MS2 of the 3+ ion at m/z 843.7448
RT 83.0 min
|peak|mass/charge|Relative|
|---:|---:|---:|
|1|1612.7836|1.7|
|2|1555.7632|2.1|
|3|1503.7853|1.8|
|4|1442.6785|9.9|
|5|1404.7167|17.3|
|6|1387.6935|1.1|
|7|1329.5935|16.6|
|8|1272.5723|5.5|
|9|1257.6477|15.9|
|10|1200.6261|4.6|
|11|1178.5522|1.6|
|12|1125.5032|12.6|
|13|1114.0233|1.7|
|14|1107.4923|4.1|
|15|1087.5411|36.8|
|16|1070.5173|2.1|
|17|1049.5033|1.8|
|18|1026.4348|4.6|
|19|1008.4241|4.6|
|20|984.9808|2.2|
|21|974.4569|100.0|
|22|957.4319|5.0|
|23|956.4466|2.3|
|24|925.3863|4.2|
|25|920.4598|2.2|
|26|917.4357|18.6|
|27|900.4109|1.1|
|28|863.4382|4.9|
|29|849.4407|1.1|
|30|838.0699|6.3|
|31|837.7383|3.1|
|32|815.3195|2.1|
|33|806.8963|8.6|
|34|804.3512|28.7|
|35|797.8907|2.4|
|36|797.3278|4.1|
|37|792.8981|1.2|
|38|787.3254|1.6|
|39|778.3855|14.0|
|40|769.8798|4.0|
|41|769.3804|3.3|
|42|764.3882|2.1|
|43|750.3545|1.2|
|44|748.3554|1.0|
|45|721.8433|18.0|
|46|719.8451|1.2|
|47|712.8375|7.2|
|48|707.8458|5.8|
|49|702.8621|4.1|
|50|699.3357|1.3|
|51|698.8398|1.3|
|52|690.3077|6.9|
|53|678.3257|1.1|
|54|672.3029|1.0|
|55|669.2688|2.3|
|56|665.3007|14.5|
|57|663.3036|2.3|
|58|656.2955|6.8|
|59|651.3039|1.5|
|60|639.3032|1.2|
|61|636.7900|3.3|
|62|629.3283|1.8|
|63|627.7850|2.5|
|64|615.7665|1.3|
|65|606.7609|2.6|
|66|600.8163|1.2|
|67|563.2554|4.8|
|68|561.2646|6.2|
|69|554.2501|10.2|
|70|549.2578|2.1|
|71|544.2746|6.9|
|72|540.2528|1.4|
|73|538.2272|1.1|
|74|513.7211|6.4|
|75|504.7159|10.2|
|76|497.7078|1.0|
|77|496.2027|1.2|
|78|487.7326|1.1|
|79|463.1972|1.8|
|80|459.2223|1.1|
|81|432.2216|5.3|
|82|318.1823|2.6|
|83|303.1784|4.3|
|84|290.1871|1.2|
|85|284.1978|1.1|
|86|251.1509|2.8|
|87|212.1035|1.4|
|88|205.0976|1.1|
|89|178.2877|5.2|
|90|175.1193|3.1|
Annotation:
- 175.1193: y1
- 205.0976: int FG
- 212.1035: b4(2+)
- 251.1509: b2
- 284.1978: int GIL
- 303.1784: y2
- 318.1823: int FGI
- 432.2216: y3
- 459.2223: y7(2+)
- 463.1972: b8(2+)
- 487.7326: y8(2+)
- 504.7159: b9-18(2+)
- 513.7211: b9(2+)
- 538.2272: b5
- 544.2746: y9(2+)
- 554.2501: b10-18(2+)
- 561.2646: y4
- 563.2554: b10(2+)
- 600.8163: y10(2+)
- 627.7850: b11-18(2+)
- 629.3283: y11(2+)
- 636.7900: b11(2+)
- 656.2955: b12-18(2+)
- 665.3007: b12(2+)
- 669.2688: b6
- 672.3029: y5-18
- 690.3077: y5
- 702.8621: y12(2+)
- 712.8375: b13-18(2+)
- 721.8433: b13(2+)
- 769.3804: b14-18(2+)
- 769.8798: b14-18(2+) iso1
- 778.3855: b14(2+)
- 787.3254: y6-17
- 797.3278: b7
- 797.8907: b15-18(2+)
- 804.3512: y6
- 806.8963: b15(2+)
- 837.7383: prec-18(3+)
- 838.0699: prec-17(3+)
- 863.4382: b16(2+)
- 900.4109: y7-17
- 917.4357: y7
- 920.4598: b17(2+)
- 925.3863: b8
- 956.4466: y8-18
- 957.4319: y8-17
- 974.4569: y8
- 984.9808: b18(2+)
- 1008.4241: b9-18
- 1026.4348: b9
- 1049.5033: b19(2+)
- 1070.5173: y9-17
- 1087.5411: y9
- 1107.4923: b10-18
- 1114.0233: b20(2+)
- 1125.5032: b10
- 1200.6261: y10
- 1257.6477: y11
- 1272.5723: b11
- 1329.5935: b12
- 1387.6935: y12-17
- 1404.7167: y12
- 1442.6785: b13
- 1503.7853: y13
- 1555.7632: b14
- 1612.7836: b15
Interpretation: IHN(+0.98)GDMQQTVFGILGINEEEQR [0.95]
Chemical formula: C107H169N31O38S
Calculated monoisotopic mass: 2528.1966 Da
Precursor error: +6.3 ppm
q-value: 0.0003
Protein: Aspartate--tRNA ligase (aspS, Q8XCI7)
Species: Escherichia coli
Precursor neutral mass: 2528.213 Da
Residues whose order the peaks leave open: I1-H2, N3-G4

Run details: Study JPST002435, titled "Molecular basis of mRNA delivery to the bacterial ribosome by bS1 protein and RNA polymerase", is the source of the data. organism=Escherichia coli. Recorded for this sample: fraction: peptide SEC fraction 8. The proteins had been digested by trypsin. Spectra were recorded on Orbitrap Fusion Lumos using HCD fragmentation.